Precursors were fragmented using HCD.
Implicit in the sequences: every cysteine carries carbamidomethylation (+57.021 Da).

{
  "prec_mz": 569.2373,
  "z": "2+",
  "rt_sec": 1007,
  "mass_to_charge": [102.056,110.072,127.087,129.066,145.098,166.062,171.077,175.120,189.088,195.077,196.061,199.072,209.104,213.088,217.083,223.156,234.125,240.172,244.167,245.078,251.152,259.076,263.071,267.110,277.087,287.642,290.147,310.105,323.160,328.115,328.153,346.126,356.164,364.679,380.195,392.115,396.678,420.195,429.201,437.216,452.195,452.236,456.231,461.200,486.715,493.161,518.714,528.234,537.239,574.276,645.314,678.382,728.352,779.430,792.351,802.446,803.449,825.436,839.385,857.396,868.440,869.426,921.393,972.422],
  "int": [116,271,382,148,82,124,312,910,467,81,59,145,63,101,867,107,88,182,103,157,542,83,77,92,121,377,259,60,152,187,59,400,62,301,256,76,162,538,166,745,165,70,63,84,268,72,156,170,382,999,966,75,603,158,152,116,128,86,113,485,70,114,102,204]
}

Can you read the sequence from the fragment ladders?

Precursor m/z 569.2373, charge 2+, neutral mass 1136.460 Da.

y ladder, read from the C-terminal end, beginning with water plus a proton (19.018):
y1 175.120: +156.102 = R
y2 290.147: +115.027 = D
y3 437.216: +147.069 = F
y4 574.276: +137.060 = H
y5 645.314: +71.038 = A
y6 792.351: +147.037 = M(+15.99)
y7 921.393: +129.042 = E
Intact peptide (MH+) less the final y ion: 216.07 = possibly D + T, or E + S

b series (read from the N-terminus; start 1.007, a proton):
b2 217.083: +216.076 = possibly D + T, or E + S
b3 346.126: +129.043 = E
b4 493.161: +147.035 = M(+15.99)

Result: <gap 216.076>EM(ox)AHFDR, incomplete where a mass is shown.

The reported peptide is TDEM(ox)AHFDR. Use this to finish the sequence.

216.076 Da is TD, whose residues add up to 216.075.
Calculated mass 1136.456 Da; observed 1136.460 Da.

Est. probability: 99%
Assignments:
imm. E	102.056
imm. H	110.072
y1	175.120
a2	189.088
b2-H2O	199.072
internal AH	209.104
b2	217.083
internal DE	245.078
internal EM(ox)-H2O	259.076
internal EM(ox)	277.087
y4++	287.642
y2	290.147
y5++	323.160
b3-H2O	328.115
b3	346.126
y6-CH4SO++	364.679
internal DEM(ox)	392.115
y6++	396.678
y7-CH4SO++	429.201
y3	437.216
y7-H2O++	452.195
y7++	461.200
y8-CH4SO++	486.715
b4	493.161
y8++	518.714
p-CH4SO++	537.239
y4	574.276
y5	645.314
y6-CH4SO	728.352
y6	792.351
y7-CH4SO	857.396
y7	921.393
y8-CH4SO	972.422